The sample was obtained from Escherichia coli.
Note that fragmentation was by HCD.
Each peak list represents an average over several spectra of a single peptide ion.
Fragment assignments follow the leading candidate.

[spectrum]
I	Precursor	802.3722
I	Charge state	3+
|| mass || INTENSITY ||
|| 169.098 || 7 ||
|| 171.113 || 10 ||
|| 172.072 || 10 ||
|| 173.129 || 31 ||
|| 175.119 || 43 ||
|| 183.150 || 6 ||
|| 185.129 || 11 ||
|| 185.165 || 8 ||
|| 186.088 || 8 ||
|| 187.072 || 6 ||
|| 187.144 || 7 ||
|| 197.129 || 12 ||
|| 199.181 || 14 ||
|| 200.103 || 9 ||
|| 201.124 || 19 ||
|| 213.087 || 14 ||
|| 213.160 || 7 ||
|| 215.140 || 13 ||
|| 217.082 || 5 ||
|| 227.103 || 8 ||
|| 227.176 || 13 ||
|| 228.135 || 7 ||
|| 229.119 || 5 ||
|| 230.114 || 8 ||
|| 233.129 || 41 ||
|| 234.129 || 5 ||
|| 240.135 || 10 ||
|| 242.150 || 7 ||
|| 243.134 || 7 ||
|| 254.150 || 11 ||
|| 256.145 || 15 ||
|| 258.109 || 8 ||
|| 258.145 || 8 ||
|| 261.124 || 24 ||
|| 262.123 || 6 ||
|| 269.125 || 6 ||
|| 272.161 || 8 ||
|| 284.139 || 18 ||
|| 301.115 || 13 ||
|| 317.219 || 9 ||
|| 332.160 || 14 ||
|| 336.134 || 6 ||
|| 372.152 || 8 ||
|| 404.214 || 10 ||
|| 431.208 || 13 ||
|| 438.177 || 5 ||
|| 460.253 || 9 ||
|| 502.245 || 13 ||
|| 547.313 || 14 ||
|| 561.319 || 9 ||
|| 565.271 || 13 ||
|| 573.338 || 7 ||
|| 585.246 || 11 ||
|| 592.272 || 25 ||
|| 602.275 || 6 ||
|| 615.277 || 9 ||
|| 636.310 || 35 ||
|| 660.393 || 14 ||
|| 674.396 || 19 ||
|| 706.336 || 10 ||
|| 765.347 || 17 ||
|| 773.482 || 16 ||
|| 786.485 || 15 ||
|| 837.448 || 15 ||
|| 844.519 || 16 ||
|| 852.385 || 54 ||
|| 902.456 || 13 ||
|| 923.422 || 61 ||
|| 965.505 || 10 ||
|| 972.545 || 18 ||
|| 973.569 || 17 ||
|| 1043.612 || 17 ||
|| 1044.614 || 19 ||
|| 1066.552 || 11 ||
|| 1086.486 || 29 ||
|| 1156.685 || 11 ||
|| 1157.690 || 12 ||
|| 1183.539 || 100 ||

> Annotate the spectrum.
175.12 -> y1 +R; 565.27 -> y4 +NFE; 636.31 -> y5 +A; 765.35 -> y6 +E; 852.39 -> y7 +S; 923.42 -> y8 +A; 1086.49 -> y9 +Y; 1183.54 -> y10 +P; 592.27 -> y10²⁺; 172.07 -> b2 +GN; 269.13 -> b3 +P; 602.28 -> b5 +WF; 438.18 -> b4-NH3; 585.25 -> b5-NH3; 254.15 -> internal GLT-H2O; 272.16 -> internal GLT; 332.16 -> internal PYA; 431.21 -> internal PWF; 502.25 -> internal PWFA; 706.34 -> internal PWFAFG

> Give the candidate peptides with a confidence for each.
1. GNPWFAFGLTMPYASEANFER (confidence 99%)

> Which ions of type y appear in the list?
y1, y4, y5, y6, y7, y8, y9 and y10.

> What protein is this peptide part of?
Superoxide oxidase CybB (cybB, P0ABE5), residues 109 to 129.

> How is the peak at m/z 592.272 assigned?
The m/z 592.272 peak is y10²⁺, meaning the last 10 residues (PYASEANFER), charge 2+.